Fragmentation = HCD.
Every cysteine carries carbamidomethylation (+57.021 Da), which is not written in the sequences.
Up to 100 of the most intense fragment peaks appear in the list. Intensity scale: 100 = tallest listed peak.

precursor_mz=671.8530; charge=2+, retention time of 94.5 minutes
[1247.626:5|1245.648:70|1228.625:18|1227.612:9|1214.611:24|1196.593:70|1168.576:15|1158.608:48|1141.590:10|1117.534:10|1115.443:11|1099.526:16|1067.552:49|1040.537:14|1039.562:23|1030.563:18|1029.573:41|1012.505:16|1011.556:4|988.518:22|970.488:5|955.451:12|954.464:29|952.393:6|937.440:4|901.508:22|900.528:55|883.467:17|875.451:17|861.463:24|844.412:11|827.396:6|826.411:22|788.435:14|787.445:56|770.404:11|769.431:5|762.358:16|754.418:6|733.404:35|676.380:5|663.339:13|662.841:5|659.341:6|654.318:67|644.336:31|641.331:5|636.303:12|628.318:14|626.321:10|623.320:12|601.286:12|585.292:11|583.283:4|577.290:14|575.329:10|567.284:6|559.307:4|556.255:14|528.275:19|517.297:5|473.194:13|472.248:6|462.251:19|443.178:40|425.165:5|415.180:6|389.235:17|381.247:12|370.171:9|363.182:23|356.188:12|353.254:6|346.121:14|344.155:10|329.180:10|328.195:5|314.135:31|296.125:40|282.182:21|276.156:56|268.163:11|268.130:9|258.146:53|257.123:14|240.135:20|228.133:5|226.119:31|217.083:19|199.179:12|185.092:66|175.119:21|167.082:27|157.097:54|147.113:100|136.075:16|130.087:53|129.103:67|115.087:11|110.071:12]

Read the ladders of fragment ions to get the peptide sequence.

At charge 2+, a precursor m/z of 671.8530 gives a neutral mass of 1341.691 Da.

Here is the y series, read from the C-terminus and starting from water plus a proton (19.018):
y1 147.113: +128.095 = K
y2 276.156: +129.043 = E
y3 389.235: +113.079 = L/I
y4 517.297: +128.062 = Q
y6 787.445: +270.148 = possibly N + R
y7 900.528: +113.083 = L/I
y8 1029.573: +129.045 = E
y9 1158.608: +129.035 = E
y10 1245.648: +87.040 = S
Spacing between the final y ion and MH+: 97.05 = P

b series (read from the N-terminus; start 1.007, a proton):
b2 185.092: +184.085 = possibly P + S
b3 314.135: +129.043 = E
b4 443.178: +129.043 = E
b5 556.255: +113.077 = L/I
b7 826.411: +270.156 = possibly N + R
b8 954.464: +128.053 = Q
b9 1067.552: +113.088 = L/I
b10 1196.593: +129.041 = E
Final b -> MH+ less water: 128.10 = K

Result: PSEEL[270.156]QLEK, incomplete where a mass is shown. Each L may be isoleucine.

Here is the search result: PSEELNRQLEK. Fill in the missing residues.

Gap 270.156 -> NR (270.144)
The whole peptide comes to 1341.689 Da, against 1341.691 measured.

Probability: 0.99
Assignments:
mz,ion
147.11,y1
1196.59,b10
1245.65,y10
129.10,y1-18
185.09,b2
276.16,y2
787.45,y6
900.53,y7
157.10,a2
258.15,y2-18
130.09,y1-17
1067.55,b9
1158.61,y9
1029.57,y8
296.13,b3-18
443.18,b4
314.14,b3
954.46,b8
167.08,b2-18
826.41,b7
217.08,internal SE
1228.63,y10-17
389.24,y3
556.26,b5
663.34,precursor-17^2
623.32,y10^2
1141.59,y9-17
415.18,a4
328.20,y5-18^2
517.30,y4
425.17,b4-18
769.43,y6-18
228.13,internal LN
662.84,precursor-18^2
937.44,b8-17
1011.56,y8-18